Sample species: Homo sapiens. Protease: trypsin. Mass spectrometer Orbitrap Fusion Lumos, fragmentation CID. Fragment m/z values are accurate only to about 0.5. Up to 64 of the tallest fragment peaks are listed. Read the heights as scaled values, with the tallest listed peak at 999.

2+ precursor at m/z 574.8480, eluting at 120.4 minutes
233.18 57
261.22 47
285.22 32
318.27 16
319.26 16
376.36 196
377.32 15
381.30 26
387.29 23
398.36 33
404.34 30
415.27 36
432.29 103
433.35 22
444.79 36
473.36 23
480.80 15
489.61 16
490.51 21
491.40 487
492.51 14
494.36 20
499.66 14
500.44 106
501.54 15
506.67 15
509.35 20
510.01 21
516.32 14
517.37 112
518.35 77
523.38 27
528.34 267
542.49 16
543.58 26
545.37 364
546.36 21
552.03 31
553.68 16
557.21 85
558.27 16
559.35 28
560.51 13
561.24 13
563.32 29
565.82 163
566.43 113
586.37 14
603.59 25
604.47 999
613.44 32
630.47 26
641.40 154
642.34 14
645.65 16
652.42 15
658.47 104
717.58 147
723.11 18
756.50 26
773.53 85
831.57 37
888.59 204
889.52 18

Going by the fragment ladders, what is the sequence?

The precursor ion (m/z 574.8480, charge 2+) has a neutral mass of 1147.681 Da.

y ions read from the C-terminal end; the starting point is water plus a proton (19.018):
y1 376.36: +357.34 = K(+229.16)
y2 491.40: +115.04 = D
y3 604.47: +113.07 = L/I
y4 717.58: +113.11 = L/I
y5 831.57: +113.99 = N
y6 888.59: +57.02 = G
What is left from the last y ion to MH+: 260.10 = a gap that could be E + M, or F + L/I, or L/I + M(+15.99), or P + Y

b series from the N-terminal end, starting value H+ (1.007):
b2 261.22: +260.21 = a gap that could be E + M, or F + L/I, or L/I + M(+15.99), or P + Y
b4 432.29: +171.07 = a gap that could be G + N
b5 545.37: +113.08 = L/I
b6 658.47: +113.10 = L/I
b7 773.53: +115.06 = D
From the end of the b ladder to the whole peptide (MH+, less water): 357.15 = K(+229.16)

So far the sequence reads {260.21}GNLLDK[+229.1629], with masses in place of the unread parts. L stands for leucine or isoleucine, which have the same mass.

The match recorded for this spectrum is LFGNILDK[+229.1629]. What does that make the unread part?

The gap of 260.21 is LF, calculated 260.152.
The peptide's calculated mass is 1147.680 Da.

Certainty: 0.99
Fragment matches: 233.18 a2, 261.22 b2, 376.36 y1, 377.32 y1 isotope, 404.34 a4, 415.27 b4-NH3, 432.29 b4, 433.35 b4 isotope, 444.79 y6²⁺, 473.36 y2-H2O, 491.40 y2, 492.51 y2 isotope, 517.37 a5, 528.34 b5-NH3, 545.37 b5, 546.36 b5 isotope, 565.82 p-H2O²⁺, 604.47 y3, 630.47 a6, 641.40 b6-NH3, 642.34 b6-NH3 isotope, 658.47 b6, 717.58 y4, 756.50 b7-NH3, 773.53 b7, 831.57 y5, 888.59 y6, 889.52 y6 isotope